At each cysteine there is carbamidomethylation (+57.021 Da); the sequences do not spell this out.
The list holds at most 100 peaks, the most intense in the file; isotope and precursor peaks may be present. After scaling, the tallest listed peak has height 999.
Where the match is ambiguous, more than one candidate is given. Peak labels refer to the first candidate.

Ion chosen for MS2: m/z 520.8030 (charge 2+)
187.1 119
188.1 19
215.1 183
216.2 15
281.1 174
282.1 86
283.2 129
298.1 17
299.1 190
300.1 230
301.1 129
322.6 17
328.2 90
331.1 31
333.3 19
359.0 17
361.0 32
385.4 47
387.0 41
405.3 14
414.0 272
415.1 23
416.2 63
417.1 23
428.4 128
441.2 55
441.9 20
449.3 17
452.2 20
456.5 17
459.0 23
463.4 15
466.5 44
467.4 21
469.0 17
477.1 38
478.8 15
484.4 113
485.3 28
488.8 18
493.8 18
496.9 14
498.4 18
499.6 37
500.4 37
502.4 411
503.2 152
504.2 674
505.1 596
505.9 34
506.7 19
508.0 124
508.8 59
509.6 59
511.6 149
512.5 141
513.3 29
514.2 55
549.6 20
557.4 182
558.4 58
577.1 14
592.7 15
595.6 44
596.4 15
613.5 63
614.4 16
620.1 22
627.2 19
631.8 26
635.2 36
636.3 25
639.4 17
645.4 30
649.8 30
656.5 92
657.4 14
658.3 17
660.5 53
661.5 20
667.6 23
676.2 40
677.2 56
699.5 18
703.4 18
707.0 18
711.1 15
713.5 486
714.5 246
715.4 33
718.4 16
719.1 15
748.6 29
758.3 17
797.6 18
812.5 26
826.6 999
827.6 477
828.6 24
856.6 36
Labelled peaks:
| m/z | ion |
|---|---|
| 428.4 | y4 |
| 557.4 | y5 +E |
| 656.5 | y6 +V |
| 713.5 | y7 +G |
| 826.6 | y8 +L |
| 414.0 | y8 2+ |
| 215.1 | b2 +TL |
| 328.2 | b3 +L |
| 385.4 | b4 +G |
| 484.4 | b5 +V |
| 613.5 | b6 +E |
| 466.5 | b5-H2O |
| 187.1 | a2 |
| 485.3 | b5 isotope |
| 558.4 | y5 isotope |
| 614.4 | b6 isotope |
| 657.4 | y6 isotope |
| 714.5 | y7 isotope |
| 827.6 | y8 isotope |
Top candidate: TLLGVEPSPK
P(correct): 99%
PTMs: none; Chemical formula: C47H81N11O15; Calculated monoisotopic mass: 1039.5914 Da; Precursor error: +0.1 ppm; Bond coverage: 5 of 9; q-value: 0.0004

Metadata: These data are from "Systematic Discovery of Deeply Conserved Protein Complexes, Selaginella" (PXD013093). The sample under study is from Selaginella moellendorffii. Conditions of this sample: run type: fraction series; material: green tissue; extract: native protein extract, size exclusion chromatography; fraction: SEC fraction 33. The peptides result from digestion with trypsin. The experiment used Orbitrap Fusion Lumos as its mass spectrometer. Low-resolution MS/MS; allow 0.5 m/z on fragment masses.